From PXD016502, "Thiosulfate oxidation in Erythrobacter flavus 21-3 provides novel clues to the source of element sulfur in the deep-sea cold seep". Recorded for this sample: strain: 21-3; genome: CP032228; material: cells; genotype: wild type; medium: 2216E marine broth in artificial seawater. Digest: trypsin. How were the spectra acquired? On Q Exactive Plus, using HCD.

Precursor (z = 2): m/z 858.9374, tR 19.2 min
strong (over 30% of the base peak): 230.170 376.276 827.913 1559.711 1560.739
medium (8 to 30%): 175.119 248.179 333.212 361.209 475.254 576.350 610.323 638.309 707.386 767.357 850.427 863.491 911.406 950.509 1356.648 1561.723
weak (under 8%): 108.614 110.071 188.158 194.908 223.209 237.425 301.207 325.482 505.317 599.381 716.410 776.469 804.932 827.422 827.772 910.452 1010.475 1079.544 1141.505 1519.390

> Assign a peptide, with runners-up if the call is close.
(tmt)-MNYESGVMAEK(tmt)
Confidence: very high, 99%

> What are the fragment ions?
376.276 -> y1 | 505.317 -> y2 | 576.350 -> y3 | 707.386 -> y4 | 863.491 -> y6 | 950.509 -> y7 | 1079.544 -> y8 | 1356.648 -> y10 | 361.209 -> b1 | 475.254 -> b2 | 638.309 -> b3 | 767.357 -> b4 | 911.406 -> b6 | 1010.475 -> b7 | 1141.505 -> b8 | 333.212 -> a1 | 610.323 -> a3 | 850.427 -> precursor-NH3^2+ | 230.170 -> whole tag

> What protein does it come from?
Hemolysin secretion protein D (EKJ_03040, A0A3T1CER8), residues 1 to 11 (other genes whose proteins hold it: 1).

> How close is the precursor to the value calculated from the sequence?
Error -1.5 ppm vs. calculated m/z 858.9387.

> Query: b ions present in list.
b1, b2, b3, b4, b6, b7 and b8.

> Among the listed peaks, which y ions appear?
y1, y2, y3, y4, y6, y7, y8 and y10.